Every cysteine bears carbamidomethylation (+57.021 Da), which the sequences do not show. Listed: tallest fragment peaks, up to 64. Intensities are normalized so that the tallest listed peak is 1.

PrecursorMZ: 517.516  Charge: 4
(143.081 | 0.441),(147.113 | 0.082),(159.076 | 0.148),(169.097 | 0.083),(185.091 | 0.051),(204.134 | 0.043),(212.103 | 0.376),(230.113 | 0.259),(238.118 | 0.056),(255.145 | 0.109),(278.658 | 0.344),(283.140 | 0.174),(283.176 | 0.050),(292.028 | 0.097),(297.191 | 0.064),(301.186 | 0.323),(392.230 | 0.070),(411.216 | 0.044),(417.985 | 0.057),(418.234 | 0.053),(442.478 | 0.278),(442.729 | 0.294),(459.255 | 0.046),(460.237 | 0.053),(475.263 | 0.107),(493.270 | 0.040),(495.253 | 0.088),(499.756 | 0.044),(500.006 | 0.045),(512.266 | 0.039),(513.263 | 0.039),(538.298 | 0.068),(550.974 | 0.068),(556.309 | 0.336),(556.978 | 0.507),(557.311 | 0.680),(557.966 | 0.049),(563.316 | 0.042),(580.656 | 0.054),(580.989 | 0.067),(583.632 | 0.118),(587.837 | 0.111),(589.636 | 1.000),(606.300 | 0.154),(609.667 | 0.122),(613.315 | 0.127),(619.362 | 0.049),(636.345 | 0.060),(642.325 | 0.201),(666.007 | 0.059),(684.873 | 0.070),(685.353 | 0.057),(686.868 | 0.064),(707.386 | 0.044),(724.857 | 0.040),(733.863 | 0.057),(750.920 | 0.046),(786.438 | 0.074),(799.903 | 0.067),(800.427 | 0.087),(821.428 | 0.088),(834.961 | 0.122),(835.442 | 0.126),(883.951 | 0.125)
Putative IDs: {"AASAPAKES[Phospho]PKKGAHPGTPGK": 0.99}
Chemical formula: C86H144N27O30P; Theoretical neutral mass: 2066.0310 Da; Bonds covered: 12 of 20; Source protein: Treacle protein (Tcof1, O08784); Organism: Mus musculus; Precursor neutral mass: 2066.035 Da
Fragment ions: 143.08 -> b2 | 147.11 -> y1 | 159.08 -> internal AS | 169.10 -> internal AP | 204.13 -> y2 | 212.10 -> b3-H2O | 230.11 -> b3 | 278.66 -> y6++ | 283.14 -> b4-H2O | 283.18 -> y3-H2O | 297.19 -> internal PAK | 301.19 -> y3 | 392.23 -> y12+++ | 411.22 -> y9++ | 459.26 -> y5 | 460.24 -> y18++++ | 475.26 -> y10++ | 499.76 -> y20++++ | 500.01 -> y20++++ 13C | 513.26 -> prec-NH3++++ | 538.30 -> y6-H2O | 556.31 -> y6 | 587.84 -> y12++ | 613.32 -> y18+++ | 619.36 -> internal PKKGAH | 642.33 -> y19+++ | 666.01 -> y20+++ | 686.87 -> y14-H3PO4++ | 707.39 -> b15-H3PO4++ | 750.92 -> y15-H3PO4++ | 786.44 -> y16-H3PO4++ | 799.90 -> y15++ | 821.43 -> y9

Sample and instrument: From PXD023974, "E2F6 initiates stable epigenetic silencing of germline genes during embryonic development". Source organism: Mus musculus. Experimental condition: strain: E14TG2a embryonic stem cells; material: nuclear extract; genotype: 3xHA-E2F6 expressing; treatment: anti-HA immunoprecipitation. MS/MS acquired on Q Exactive Plus.